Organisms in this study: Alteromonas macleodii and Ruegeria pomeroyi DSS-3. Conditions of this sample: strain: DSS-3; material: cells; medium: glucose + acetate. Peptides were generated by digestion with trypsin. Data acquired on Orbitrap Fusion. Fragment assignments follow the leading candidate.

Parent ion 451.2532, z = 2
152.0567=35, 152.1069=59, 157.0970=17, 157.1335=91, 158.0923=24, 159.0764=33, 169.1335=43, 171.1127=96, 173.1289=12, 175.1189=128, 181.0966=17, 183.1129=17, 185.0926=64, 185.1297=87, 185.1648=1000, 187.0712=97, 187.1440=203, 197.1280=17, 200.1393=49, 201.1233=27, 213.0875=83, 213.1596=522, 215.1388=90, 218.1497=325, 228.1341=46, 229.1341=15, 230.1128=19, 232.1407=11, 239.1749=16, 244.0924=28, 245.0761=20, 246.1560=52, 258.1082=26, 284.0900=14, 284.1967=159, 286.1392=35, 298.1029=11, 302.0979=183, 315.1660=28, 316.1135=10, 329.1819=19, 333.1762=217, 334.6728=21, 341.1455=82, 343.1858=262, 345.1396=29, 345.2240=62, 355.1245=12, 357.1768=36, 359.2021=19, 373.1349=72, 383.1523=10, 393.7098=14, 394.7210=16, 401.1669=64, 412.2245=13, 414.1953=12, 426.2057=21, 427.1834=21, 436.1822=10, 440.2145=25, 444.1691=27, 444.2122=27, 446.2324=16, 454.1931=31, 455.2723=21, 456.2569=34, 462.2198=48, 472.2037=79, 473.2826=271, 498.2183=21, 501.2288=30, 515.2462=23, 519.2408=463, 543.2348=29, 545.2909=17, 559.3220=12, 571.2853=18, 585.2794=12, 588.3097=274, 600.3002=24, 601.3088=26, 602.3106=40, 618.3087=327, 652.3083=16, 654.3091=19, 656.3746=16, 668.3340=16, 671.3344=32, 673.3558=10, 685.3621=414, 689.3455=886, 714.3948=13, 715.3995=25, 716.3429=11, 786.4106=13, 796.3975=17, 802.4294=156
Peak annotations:
| m/z | ion |
|---|---|
| 157.0970 | internal-VG |
| 157.1335 | internal-LA-CO |
| 159.0764 | internal-GE-CO |
| 171.1127 | internal-AV |
| 185.1297 | internal-LA |
| 185.1648 | a2 |
| 187.0712 | internal-GE |
| 200.1393 | y2-H2O |
| 201.1233 | y2-NH3 |
| 213.1596 | b2 |
| 218.1497 | y2 |
| 228.1341 | internal-AVG |
| 245.0761 | internal-ED |
| 284.0900 | internal-GED-H2O |
| 284.1967 | b3 |
| 286.1392 | internal-VGE |
| 298.1029 | internal-EDA-H2O |
| 302.0979 | internal-GED |
| 315.1660 | y3-H2O |
| 316.1135 | internal-EDA |
| 333.1762 | y3 |
| 357.1768 | internal-AVGE |
| 373.1349 | internal-GEDA |
| 401.1669 | internal-VGED |
| 444.2122 | y4-H2O |
| 462.2198 | y4 |
| 501.2288 | y5-H2O |
| 519.2408 | y5 |
| 600.3002 | y6-H2O |
| 618.3087 | y6 |
| 671.3344 | y7-H2O |
| 689.3455 | y7 |
| 802.4294 | y8 |
Match: VLAVGEDAK
Estimated probability: 99%
Chemical formula: C39H68N10O14
Intensity explained: 63%
Bond coverage: 7 of 8
Source protein: Cell shape-determining protein MreB (mreB, Q5LWC2)
Location: 52-60
Neutral mass: 900.492 Da
Order taken from the database: A8-K9